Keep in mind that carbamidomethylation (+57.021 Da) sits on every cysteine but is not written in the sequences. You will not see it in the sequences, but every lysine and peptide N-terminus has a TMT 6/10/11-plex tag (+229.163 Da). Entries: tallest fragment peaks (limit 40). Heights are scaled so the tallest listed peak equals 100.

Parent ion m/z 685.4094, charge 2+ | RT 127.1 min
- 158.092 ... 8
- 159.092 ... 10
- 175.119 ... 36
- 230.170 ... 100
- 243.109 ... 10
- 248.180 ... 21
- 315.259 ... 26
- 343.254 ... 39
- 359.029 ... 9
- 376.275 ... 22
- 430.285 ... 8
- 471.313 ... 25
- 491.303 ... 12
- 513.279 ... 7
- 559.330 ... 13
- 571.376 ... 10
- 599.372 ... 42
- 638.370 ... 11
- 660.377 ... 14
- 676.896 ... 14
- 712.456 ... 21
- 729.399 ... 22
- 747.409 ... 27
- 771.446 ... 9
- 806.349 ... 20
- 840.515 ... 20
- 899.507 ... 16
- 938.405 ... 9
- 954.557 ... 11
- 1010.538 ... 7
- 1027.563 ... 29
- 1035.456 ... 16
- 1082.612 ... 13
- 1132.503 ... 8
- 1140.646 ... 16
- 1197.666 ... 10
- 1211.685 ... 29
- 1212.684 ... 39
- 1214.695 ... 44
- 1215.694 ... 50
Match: LQQLQNQIR, secure
Modifications: only the fixed ones
Formula: C56[13C]4H105N18[15N]O17
Calculated monoisotopic mass: 1368.8040 Da
Cleavages seen: 8 of 8
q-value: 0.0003
From protein: Palladin (PALLD, Q8WX93)
Protein positions: 660-668
Taxon: Homo sapiens
Precursor neutral mass: 1368.804 Da
Order taken from the database: none
Explained peaks:
ion	m/z
y1	175.119
y6	771.446
y7	899.507
y8	1027.563
b1	343.254
b2	471.313
b3	599.372
b4	712.456
b5	840.515
b6	954.557
b7	1082.612
y1-17	158.092
y4-17	513.279
y8-17	1010.538
a1	315.259
a3	571.376
precursor-17(2+)	676.896
cleaved tag	230.170

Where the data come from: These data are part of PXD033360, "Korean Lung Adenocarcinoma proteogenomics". Source organism: Homo sapiens. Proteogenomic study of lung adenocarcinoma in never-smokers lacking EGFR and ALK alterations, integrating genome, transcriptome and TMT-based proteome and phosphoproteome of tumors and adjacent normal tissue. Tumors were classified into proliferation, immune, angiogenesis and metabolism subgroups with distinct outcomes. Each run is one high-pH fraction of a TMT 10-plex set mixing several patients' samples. Digestion protease: trypsin. Fragmentation was carried out by HCD, with Q Exactive as the instrument.